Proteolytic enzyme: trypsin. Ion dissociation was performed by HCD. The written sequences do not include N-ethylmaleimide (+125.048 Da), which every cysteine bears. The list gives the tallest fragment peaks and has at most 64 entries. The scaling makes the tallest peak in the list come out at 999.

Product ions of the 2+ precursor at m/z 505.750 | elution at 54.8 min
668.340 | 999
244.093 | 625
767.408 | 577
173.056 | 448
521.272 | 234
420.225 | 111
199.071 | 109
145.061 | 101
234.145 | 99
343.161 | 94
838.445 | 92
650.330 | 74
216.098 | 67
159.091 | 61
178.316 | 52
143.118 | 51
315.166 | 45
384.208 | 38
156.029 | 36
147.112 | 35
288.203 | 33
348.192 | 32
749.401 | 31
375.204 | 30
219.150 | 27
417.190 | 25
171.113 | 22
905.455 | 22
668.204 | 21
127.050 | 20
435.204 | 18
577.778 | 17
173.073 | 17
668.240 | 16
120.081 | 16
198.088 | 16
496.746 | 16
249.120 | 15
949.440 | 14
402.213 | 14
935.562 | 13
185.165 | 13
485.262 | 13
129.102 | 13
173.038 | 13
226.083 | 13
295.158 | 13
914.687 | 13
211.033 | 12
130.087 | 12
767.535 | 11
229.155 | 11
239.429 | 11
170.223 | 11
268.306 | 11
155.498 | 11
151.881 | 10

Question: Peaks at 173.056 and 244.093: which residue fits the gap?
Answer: The separation is 71.037, consistent with alanine (A) at residue mass 71.037.

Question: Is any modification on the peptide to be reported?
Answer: None to report.

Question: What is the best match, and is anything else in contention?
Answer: DGAVFTWSK (99%)

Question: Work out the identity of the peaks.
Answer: y1 (147.112) | y2 (234.145) | y3 (420.225) | y4 (521.272) | y5 (668.340) | y6 (767.408) | y6 2+ (384.208) | y7 (838.445) | b2 (173.056) | b3 (244.093) | b4 (343.161) | y1-H2O (129.102) | y1-NH3 (130.087) | y3-H2O (402.213) | y5-H2O (650.330) | y6-H2O (749.401) | y6-H2O 2+ (375.204) | b3-H2O (226.083) | a2 (145.061) | a3 (216.098) | a4 (315.166) | prec-H2O 2+ (496.746) | internal AV-CO (143.118) | internal AV (171.113) | internal VFT (348.192) | internal FTW-H2O (417.190) | internal FTW (435.204) | imm. F (120.081) | imm. W (159.091)

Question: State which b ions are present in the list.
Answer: b2, b3 and b4.

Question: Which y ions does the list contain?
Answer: y1, y2, y3, y4, y5, y6 and y7.

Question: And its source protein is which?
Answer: Putative WD repeat protein (FGENESH: predicted gene_16.119, A0A0K3CRA4, Rhodotorula toruloides), residues 225 to 233; it is shared, with other genes numbering 1.

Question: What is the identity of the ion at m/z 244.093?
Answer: The identity of the m/z 244.093 peak is b3: the first 3 residues (DGA), charge 1+.